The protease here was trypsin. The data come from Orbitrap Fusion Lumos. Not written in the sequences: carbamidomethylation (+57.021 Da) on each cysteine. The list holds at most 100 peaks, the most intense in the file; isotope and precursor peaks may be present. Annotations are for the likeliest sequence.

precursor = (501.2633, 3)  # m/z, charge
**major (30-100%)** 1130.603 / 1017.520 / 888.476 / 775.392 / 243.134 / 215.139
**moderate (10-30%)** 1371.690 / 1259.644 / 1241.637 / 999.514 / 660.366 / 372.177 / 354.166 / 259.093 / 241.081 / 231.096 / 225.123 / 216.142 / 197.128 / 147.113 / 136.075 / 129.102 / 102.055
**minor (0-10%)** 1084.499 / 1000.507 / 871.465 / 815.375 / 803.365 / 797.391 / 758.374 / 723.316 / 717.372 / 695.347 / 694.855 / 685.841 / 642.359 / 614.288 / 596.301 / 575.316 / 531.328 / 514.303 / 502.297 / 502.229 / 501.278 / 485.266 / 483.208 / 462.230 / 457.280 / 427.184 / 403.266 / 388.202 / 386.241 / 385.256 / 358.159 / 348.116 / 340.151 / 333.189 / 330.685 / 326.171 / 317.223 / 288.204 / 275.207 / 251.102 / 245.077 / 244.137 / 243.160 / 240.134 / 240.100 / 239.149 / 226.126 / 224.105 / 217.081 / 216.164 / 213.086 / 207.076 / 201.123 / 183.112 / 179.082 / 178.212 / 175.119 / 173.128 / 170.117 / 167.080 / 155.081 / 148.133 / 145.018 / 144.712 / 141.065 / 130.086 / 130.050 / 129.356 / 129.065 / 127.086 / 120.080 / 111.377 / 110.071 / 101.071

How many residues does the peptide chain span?
The peptide is 12 residues long.

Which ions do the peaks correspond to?
y1 147.113, y2 275.207, y3 403.266, y4 531.328, y5 660.366, y5++ 330.685, y6 775.392, y6++ 388.202, y7 888.476, y8 1017.520, y9 1130.603, y10 1259.644, y11++ 694.855, b2 243.134, b3 372.177, y1-H2O 129.102, y1-NH3 130.086, y3-H2O 385.256, y3-NH3 386.241, y4-NH3 514.303, y5-H2O 642.359, y6-NH3 758.374, y8-H2O 999.514, y10-H2O 1241.637, y11-H2O++ 685.841, b2-H2O 225.123, b3-H2O 354.166, a2 215.139, int DE-CO 217.081, int EE-CO 231.096, int EE-H2O 241.081, int DE 245.077, int EE 259.093, int ELD-H2O 340.151, int ELD 358.159, Q immonium 101.071, E immonium 102.055, a2 13C 216.142, b2-H2O 13C 226.126, b2 13C 244.137

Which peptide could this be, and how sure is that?
LEELELDEQQKK (0.99)

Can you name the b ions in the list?
b2 and b3.

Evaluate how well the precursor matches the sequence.
Calc. m/z 501.2630, error +0.6 ppm.